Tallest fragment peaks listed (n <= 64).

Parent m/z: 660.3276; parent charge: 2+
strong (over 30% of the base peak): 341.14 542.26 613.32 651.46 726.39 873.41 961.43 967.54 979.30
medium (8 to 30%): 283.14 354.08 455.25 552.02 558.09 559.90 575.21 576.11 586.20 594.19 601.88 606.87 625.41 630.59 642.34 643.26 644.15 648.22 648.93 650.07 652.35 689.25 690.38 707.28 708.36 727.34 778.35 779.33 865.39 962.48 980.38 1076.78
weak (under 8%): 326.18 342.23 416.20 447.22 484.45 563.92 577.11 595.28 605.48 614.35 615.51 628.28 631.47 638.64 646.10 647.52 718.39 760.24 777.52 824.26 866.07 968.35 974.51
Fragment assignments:
341.14,y3
455.25,y4
542.26,y5
613.32,y6
726.39,y7
873.41,y8
974.51,y9
447.22,b4
594.19,b5
707.28,b6
778.35,b7
865.39,b8
979.30,b9
576.11,b5-H2O
689.25,b6-H2O
760.24,b7-H2O
961.43,b9-H2O
651.46,parent-H2O(2+)
577.11,b5-H2O 13C
614.35,y6 13C
690.38,b6-H2O 13C
727.34,y7 13C
779.33,b7 13C
962.48,b9-H2O 13C
980.38,b9 13C
Assignment: DTETFIASNPPK (confidence 99%)
PTMs: none
Elemental formula: C58H90N14O21
Theoretical neutral mass: 1318.6405 Da
Precursor error: +0.1 ppm
Share of listed intensity explained: 60%
Cleavages seen: 7 of 11
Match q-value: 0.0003
Order not fixed by the main ion series: D1-E3, P10-K12

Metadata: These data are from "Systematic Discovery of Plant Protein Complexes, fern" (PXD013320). Biological source: Ceratopteris richardii. Frozen fronds powdered, extracted in Tris/NaCl/NP40 buffer, fractionated by SEC (BioSep SEC-s4000), SP3 bead digestion with trypsin, C18 desalting, Orbitrap Fusion data-dependent CID, 75 min gradient. Sample details: run type: fraction series; material: frond extract; extract: native extract, size exclusion chromatography. The digesting enzyme was trypsin. The mass spectrometer used for acquisition was Orbitrap Fusion. Fragment tolerance: 0.5 m/z.